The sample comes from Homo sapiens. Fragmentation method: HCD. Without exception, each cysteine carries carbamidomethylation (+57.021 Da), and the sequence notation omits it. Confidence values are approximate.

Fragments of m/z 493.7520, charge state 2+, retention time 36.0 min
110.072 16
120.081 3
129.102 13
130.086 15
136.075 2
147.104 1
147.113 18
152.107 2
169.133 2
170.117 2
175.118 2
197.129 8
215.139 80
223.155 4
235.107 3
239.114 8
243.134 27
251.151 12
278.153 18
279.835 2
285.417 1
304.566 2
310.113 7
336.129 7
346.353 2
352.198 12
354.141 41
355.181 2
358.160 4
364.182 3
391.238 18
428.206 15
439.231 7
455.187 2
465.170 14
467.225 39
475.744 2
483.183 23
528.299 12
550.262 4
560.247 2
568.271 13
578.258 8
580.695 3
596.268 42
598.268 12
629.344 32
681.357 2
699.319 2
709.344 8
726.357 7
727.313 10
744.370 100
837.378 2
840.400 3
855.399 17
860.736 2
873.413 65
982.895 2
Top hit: LEDTHIMK
Confidence: very high
Not ruled out: none close
PTMs: none
Calculated mass: 985.4903 Da
Explained intensity: 85%
Neutral mass: 985.489 Da
Order not fixed by the main ion series: none
Identified fragments: immonium H 110.072; y1-H2O 129.102; y1-NH3 130.086; y1 147.113; a2 215.139; internal-HI-CO 223.155; internal-TH 239.114; b2 243.134; internal-HI 251.151; y2 278.153; internal-DTH-H2O 336.129; internal-THI 352.198; internal-DTH 354.141; b6++ 355.181; b3 358.160; y3 391.238; y7-H2O++ 428.206; internal-DTHI 467.225; internal-EDTH 483.183; y4 528.299; a5 568.271; b5-H2O 578.258; b5 596.268; y5 629.344; y6-H2O 726.357; y6 744.370; b7 840.400; y7-H2O 855.399; y7 873.413